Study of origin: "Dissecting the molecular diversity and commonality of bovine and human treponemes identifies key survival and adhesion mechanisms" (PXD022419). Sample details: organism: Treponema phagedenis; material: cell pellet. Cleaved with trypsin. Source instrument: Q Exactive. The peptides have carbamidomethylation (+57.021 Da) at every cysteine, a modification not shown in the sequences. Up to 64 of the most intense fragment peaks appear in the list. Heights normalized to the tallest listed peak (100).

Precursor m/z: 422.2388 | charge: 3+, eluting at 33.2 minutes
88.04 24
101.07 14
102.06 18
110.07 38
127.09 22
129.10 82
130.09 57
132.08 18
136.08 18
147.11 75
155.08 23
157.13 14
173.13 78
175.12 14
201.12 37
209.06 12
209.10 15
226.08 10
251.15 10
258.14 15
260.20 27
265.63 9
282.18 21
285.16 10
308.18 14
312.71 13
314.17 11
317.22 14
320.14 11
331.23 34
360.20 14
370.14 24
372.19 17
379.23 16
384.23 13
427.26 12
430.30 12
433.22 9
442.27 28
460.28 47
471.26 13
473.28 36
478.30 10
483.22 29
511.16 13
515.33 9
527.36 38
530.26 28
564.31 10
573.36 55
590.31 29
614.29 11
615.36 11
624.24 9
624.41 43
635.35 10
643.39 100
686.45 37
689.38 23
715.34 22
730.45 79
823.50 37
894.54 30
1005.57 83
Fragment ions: y9-NH3 (1005.57), y1-H2O (129.10), y1 (147.11), y1-NH3 (130.09), y5 (573.36), y4 (460.28), imm. H (110.07), y6 (686.45), y7 (823.50), y3 (331.23), y8 (894.54), y4-H2O (442.27), y2 (260.20), imm. E (102.06), imm. Q (101.07), y10^3+ (384.23), internal-IIEA (427.26), internal-IEA (314.17), b2-NH3 (226.08)
ID: NQQAHIIEALK
Certainty: high
Precursor mass error: +0.8 ppm; Matched intensity: 41%; Neutral mass: 1263.695 Da
Probably mixed in: TVGIIGAGR (2+, m/z 422.26): y1 (175.12), b2 (201.12), b3 (258.14), y4 (360.20), y5 (473.28), y7 (643.39)